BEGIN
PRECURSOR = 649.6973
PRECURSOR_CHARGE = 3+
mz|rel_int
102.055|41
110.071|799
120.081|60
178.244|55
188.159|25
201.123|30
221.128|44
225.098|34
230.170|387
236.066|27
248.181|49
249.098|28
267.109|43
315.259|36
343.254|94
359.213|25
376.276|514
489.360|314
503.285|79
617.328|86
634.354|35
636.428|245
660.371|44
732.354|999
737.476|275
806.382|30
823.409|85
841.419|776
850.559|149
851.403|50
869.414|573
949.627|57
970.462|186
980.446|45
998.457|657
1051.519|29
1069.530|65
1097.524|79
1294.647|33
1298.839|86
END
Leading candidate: [TMT6plex]-LC[Carbamidomethyl]NDHEVLTFIK[TMT6plex] (0.99)
PTMs: a TMT 6/10/11-plex tag on the N-terminus, carbamidomethylation on C2 and a TMT 6/10/11-plex tag on K12 | Mass error: -0.0 ppm | Protein: Heterogeneous nuclear ribonucleoprotein L-like (HNRNPLL, Q8WVV9) | Protein positions: 473-484 | Taxon: Homo sapiens | Precursor neutral mass: 1946.070 Da | Residues whose order the peaks leave open: none
Marked peaks: 102.055 [immonium E] | 110.071 [immonium H] | 120.081 [immonium F] | 230.170 [whole tag] | 249.098 [internal HE-H2O] | 267.109 [internal HE] | 315.259 [a1] | 343.254 [b1] | 376.276 [y1] | 489.360 [y2] | 503.285 [b2] | 617.328 [b3] | 636.428 [y3] | 732.354 [b4] | 737.476 [y4] | 841.419 [a5] | 850.559 [y5] | 851.403 [b5-H2O] | 869.414 [b5] | 949.627 [y6] | 970.462 [a6] | 980.446 [b6-H2O] | 998.457 [b6] | 1069.530 [a7] | 1097.524 [b7]

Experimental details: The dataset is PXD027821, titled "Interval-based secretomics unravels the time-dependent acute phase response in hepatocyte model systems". Origin (species): Homo sapiens. Cleavage enzyme: trypsin. The instrument used was Q Exactive.